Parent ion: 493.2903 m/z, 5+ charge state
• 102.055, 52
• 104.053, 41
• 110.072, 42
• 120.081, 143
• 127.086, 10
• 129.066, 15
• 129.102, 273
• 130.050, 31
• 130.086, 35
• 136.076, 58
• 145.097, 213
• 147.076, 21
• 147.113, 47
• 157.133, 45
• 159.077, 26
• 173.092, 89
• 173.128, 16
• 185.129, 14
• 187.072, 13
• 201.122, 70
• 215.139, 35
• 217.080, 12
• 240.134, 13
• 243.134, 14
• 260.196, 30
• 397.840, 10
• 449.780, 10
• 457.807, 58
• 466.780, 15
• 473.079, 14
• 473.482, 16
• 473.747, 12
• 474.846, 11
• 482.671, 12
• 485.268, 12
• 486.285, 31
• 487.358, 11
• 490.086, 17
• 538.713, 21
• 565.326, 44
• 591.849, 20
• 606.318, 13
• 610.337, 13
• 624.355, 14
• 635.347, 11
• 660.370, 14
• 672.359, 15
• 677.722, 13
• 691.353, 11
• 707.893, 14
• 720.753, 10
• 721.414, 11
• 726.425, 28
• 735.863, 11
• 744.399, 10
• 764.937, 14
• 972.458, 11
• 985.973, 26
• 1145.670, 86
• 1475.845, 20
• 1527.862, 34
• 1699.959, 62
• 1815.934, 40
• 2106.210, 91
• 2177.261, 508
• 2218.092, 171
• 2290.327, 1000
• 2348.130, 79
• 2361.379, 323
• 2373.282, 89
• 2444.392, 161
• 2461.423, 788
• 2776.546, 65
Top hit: TALAKDRTKNRYLPAFEKVLK
Estimated confidence: 0.90
Modifications: none | Formula: C112H188N32O30 | Share of listed intensity explained: 58%
Peak annotations: y1+ at 147.11, y2+ at 260.20, y4+ at 487.36, y17+ at 2106.21, y18+ at 2177.26, y18+++ at 726.43, y19+ at 2290.33, y19++ at 1145.67, y20+ at 2361.38, y20^5 at 473.08, b2+ at 173.09, b15+ at 1699.96, y1-H2O+ at 129.10, y1-NH3+ at 130.09, a2+ at 145.10, internal AL-CO at 157.13, internal AL at 185.13, E immonium at 102.06, F immonium at 120.08, Y immonium at 136.08

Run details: Material from Mus musculus was analysed. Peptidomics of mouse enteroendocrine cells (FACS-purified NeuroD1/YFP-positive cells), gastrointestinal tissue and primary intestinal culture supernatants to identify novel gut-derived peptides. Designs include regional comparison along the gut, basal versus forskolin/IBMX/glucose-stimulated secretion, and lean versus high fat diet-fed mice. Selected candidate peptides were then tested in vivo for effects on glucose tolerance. No protease was added before measurement. The instrument in this experiment was Q Exactive.